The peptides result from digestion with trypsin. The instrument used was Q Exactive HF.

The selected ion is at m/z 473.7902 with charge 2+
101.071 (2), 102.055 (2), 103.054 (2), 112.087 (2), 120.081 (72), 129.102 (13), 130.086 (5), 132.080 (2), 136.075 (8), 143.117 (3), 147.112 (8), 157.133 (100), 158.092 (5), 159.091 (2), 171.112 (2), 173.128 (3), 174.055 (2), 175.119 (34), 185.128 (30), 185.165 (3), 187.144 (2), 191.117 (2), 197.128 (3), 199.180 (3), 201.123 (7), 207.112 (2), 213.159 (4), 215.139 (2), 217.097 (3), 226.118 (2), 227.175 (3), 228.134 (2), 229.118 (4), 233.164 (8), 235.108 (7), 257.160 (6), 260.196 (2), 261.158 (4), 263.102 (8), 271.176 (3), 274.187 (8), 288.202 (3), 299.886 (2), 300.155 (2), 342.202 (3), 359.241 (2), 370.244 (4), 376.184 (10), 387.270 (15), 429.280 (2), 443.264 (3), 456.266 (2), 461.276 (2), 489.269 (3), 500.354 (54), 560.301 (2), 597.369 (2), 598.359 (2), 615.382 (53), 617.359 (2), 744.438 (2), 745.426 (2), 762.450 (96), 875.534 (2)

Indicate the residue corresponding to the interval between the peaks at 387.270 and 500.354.
Measured gap 113.084 versus residue mass 113.084: a match to leucine or isoleucine (L/I).

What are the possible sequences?
ALFDLLVR (confidence 0.99)

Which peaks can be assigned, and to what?
| m/z | ion |
|---|---|
| 112.087 | Imm-R-NH3 |
| 120.081 | Imm-F |
| 157.133 | a2 |
| 158.092 | y1-NH3 |
| 175.119 | y1 |
| 185.128 | b2 |
| 185.165 | internal LV-CO |
| 199.180 | internal LL-CO |
| 201.123 | internal DL-CO |
| 213.159 | internal LV |
| 227.175 | internal LL |
| 229.118 | internal DL |
| 233.164 | internal LF-CO |
| 235.108 | internal FD-CO |
| 257.160 | y2-NH3 |
| 261.158 | internal LF |
| 263.102 | internal FD |
| 274.187 | y2 |
| 342.202 | internal DLL |
| 370.244 | y3-NH3 |
| 376.184 | internal LFD |
| 387.270 | y3 |
| 489.269 | internal LFDL |
| 500.354 | y4 |
| 560.301 | b5 |
| 597.369 | y5-H2O |
| 598.359 | y5-NH3 |
| 615.382 | y5 |
| 744.438 | y6-H2O |
| 745.426 | y6-NH3 |
| 762.450 | y6 |
| 875.534 | y7 |

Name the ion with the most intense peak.
The peak at m/z 157.133 comes from a2, that is, the first 2 residues (AL), charge 1+, minus CO.

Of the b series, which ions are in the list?
b2 and b5.